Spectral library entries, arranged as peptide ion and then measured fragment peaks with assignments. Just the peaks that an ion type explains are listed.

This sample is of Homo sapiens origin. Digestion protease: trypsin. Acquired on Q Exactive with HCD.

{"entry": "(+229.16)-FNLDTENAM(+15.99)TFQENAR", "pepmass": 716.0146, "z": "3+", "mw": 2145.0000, "masses": [120.081,158.092,175.119,230.170,246.156,343.174,349.244,360.199,377.239,424.207,463.287,489.242,491.282,576.372,599.290,600.274,604.367,617.301,719.393,764.369,792.447,802.431,820.441,847.408,921.487,948.455,949.479,1019.490,1063.525,1133.533], "heights": [29,10,25,38,9,7,8,28,24,9,8,39,68,17,7,26,37,53,100,73,9,16,25,19,14,25,36,19,13,17], "label": ["immonium F","y1-NH3","y1","intact tag","y2","y3-NH3","a1","y3","b1","y7-H2O++","a2","y4","b2","a3","y5-H2O","y5-NH3","b3","y5","b4","y6","a5","b5-H2O","b5","y7-H2O","a6","y8-CH4SO","b6","y9-CH4SO","b7","y10-CH4SO"]}
P(correct): 90%